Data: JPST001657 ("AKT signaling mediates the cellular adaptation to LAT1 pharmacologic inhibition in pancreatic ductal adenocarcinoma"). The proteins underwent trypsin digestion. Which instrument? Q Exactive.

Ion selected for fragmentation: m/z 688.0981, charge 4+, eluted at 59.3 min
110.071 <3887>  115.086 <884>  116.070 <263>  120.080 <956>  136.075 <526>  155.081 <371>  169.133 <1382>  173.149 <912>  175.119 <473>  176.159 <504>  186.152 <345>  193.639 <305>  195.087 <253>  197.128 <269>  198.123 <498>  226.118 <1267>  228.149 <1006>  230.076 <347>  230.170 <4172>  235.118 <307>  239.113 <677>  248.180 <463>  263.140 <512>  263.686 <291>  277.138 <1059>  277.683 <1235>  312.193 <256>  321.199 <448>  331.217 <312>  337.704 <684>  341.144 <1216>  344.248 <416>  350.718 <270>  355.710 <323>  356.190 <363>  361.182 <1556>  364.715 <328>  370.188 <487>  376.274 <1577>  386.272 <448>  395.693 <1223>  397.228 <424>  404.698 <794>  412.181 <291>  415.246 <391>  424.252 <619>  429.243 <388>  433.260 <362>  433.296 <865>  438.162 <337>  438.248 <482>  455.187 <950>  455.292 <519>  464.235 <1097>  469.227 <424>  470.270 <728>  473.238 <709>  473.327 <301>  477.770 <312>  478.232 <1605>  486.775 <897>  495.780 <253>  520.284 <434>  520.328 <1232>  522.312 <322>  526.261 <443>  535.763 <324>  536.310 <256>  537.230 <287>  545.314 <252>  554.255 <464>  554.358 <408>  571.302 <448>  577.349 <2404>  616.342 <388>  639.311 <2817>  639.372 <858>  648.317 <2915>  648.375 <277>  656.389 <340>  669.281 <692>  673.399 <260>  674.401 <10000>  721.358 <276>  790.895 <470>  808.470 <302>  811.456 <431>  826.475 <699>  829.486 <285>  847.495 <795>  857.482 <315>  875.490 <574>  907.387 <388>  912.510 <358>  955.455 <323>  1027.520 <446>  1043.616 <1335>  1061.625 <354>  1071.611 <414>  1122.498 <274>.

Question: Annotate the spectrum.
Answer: 376.274 y1, 433.296 y2, 520.328 y3, 577.349 y4, 674.401 y5, 337.704 y5++, 811.456 y6, 912.510 y7, 790.895 y13++, 386.272 b1, 193.639 b1++, 277.138 b2++, 370.188 b4++, 535.763 b7++, 656.389 y5-H2O, 397.228 y6-H2O++, 455.292 b2-H3PO4, 228.149 b2-H3PO4++, 554.358 b3-H3PO4, 277.683 b3-H3PO4++, 721.358 b4-H2O, 321.199 b4-H3PO4++, 361.182 b4-H2O++, 364.715 b5-H3PO4++, 404.698 b5-H2O++, 875.490 b6-H3PO4, 955.455 b6-H2O, 438.248 b6-H3PO4++, 478.232 b6-H2O++, 486.775 b7-H3PO4++, 1071.611 b8-H3PO4, 536.310 b8-H3PO4++, 155.081 int PG, 169.133 int PV-CO, 197.128 int PV, 198.123 int PQ-CO, 226.118 int PQ, 230.076 int DN, 235.118 int HP, 239.113 int TH, 341.144 int PQD, 455.187 int PQDN, 554.255 int PQDNV, 669.281 int PQDNVD, 110.071 imm. H, 120.080 imm. F, 230.170 whole tag

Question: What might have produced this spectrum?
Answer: [+229.1629]-RS[+79.9663]VSSFPVPQDNVDTHPGSGK[+229.1629]
Confidence: 0.99
Not ruled out: none close

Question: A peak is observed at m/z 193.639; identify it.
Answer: That peak, m/z 193.639, is b1++: the first residue (R), charge 2+.

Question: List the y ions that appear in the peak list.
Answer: y1, y2, y3, y4, y5, y6, y7 and y13.

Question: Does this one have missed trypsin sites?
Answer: 1 missed, following R1.